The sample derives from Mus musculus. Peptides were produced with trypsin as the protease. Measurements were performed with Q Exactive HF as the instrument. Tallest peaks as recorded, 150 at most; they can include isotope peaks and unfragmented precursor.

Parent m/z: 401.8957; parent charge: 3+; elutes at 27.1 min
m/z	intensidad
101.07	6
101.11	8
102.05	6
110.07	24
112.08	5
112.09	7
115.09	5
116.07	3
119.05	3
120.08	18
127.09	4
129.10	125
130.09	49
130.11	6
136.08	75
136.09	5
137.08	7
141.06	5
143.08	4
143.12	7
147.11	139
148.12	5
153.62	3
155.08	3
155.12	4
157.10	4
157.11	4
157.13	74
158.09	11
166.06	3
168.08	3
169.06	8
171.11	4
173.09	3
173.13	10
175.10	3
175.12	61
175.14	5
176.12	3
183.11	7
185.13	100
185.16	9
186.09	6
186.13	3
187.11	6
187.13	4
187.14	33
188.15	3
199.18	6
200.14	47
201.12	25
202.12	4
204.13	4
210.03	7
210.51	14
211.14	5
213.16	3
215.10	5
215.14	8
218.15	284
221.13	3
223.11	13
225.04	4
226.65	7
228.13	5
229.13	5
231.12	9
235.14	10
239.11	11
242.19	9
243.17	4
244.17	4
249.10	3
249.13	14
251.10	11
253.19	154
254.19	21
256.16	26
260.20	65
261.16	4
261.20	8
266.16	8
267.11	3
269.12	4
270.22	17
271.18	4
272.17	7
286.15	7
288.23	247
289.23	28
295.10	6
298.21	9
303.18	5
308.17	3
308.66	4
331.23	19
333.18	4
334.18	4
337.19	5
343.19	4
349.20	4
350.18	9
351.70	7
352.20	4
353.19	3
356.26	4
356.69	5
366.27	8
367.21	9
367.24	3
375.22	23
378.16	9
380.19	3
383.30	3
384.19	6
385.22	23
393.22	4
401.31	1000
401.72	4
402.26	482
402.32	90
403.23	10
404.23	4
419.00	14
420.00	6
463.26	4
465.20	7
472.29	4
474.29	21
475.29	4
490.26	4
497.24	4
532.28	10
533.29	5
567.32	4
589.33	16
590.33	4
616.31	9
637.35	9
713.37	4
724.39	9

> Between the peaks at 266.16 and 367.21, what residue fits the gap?
The gap equals 101.05 and corresponds to threonine (T), which has a residue mass of 101.05.

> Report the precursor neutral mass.
Mass (neutral) 1202.665 Da, computed as (m/z − 1.00728) × 3.

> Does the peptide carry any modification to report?
No modifications to list.

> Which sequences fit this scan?
KHTLSYVDIK - very strong

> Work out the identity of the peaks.
101.11 → a1
110.07 → Imm-H
129.10 → y1-18
130.09 → y1-17
130.11 → y1-18+i
136.08 → Imm-Y
137.08 → Imm-Y+i
147.11 → y1
148.12 → y1+i
175.10 → b3-18^2
242.19 → y2-18
243.17 → y2-17
249.13 → b2-17
260.20 → y2
261.20 → y2+i
266.16 → b2
349.20 → b3-18
350.18 → b3-17
352.20 → int(HTL)
356.69 → b6-18^2
367.21 → b3
375.22 → y3
378.16 → int(YVD)
474.29 → y4
475.29 → y4+i
567.32 → b5
637.35 → y5
724.39 → y6

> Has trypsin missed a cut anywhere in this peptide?
Yes, 1: after K1.